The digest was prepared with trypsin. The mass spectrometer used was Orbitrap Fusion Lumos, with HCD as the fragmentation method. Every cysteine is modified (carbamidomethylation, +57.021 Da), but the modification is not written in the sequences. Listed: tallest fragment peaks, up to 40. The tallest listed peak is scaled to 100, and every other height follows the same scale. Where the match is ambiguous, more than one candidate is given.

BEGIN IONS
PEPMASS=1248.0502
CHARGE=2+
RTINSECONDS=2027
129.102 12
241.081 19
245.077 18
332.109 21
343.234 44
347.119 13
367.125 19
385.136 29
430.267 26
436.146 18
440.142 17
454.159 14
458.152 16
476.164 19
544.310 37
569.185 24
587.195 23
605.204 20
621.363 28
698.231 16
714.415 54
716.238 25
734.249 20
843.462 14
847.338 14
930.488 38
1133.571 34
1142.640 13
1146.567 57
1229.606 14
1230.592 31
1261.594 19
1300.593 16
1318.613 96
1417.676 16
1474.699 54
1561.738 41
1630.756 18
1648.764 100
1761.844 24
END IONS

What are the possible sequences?
EEGSSDEISSGVGDSESEGLNSPVK [very high, 99%]

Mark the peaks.
* 129.102 = y1-H2O
* 241.081 = b2-H2O
* 245.077 = internal DE
* 332.109 = internal SDE
* 343.234 = y3
* 347.119 = internal GSSD
* 385.136 = b4-H2O
* 430.267 = y4
* 544.310 = y5
* 587.195 = b6-H2O
* 605.204 = b6
* 714.415 = y7
* 716.238 = b7-H2O
* 734.249 = b7
* 843.462 = y8
* 847.338 = b8
* 930.488 = y9
* 1146.567 = y11
* 1261.594 = y12
* 1300.593 = y13-H2O
* 1318.613 = y13
* 1417.676 = y14
* 1474.699 = y15
* 1561.738 = y16
* 1630.756 = y17-H2O
* 1648.764 = y17
* 1761.844 = y18

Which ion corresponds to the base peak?
m/z: 1648.764 | Ion: y17 | Description: the last 17 residues (SSGVGDSESEGLNSPVK), charge 1+

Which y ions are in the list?
y3, y4, y5, y7, y8, y9, y11, y12, y13, y14, y15, y16, y17 and y18.

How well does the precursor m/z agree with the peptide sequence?
The calculated m/z comes out at 1248.0488, for an error of +1.1 ppm.